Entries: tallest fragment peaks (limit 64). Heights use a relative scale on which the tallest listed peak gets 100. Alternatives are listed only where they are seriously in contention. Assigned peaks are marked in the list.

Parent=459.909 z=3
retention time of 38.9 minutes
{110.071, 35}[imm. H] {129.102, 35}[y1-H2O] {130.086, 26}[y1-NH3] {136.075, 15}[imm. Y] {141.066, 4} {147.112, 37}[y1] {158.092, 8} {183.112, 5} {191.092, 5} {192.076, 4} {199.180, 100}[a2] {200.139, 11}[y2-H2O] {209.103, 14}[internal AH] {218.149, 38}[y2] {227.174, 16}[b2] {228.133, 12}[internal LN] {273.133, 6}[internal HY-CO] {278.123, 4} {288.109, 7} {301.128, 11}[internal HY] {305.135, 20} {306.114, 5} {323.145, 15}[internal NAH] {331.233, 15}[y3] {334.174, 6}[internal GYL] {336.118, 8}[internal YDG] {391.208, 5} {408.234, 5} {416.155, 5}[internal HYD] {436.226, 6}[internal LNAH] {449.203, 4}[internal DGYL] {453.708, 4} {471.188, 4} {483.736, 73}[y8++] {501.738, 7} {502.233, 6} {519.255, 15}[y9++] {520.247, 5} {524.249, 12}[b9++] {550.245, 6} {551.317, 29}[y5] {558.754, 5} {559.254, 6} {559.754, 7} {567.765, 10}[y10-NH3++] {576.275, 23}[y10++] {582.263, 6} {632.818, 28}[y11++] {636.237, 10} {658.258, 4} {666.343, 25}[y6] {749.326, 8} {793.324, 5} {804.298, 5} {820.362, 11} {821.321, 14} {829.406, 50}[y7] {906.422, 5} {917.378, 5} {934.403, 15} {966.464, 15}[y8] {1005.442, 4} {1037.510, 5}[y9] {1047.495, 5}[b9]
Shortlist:
#1 LLNAHYDGYLAK - 0.99
Modifications: none
Intensity explained: 77%
Cleavages seen: 10 of 11
Protein match: Peptidyl-prolyl cis-trans isomerase FKBP7 (FKBP7, Q9Y680)
Measured neutral mass: 1376.705 Da

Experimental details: The material is from Homo sapiens. Frag. method: HCD.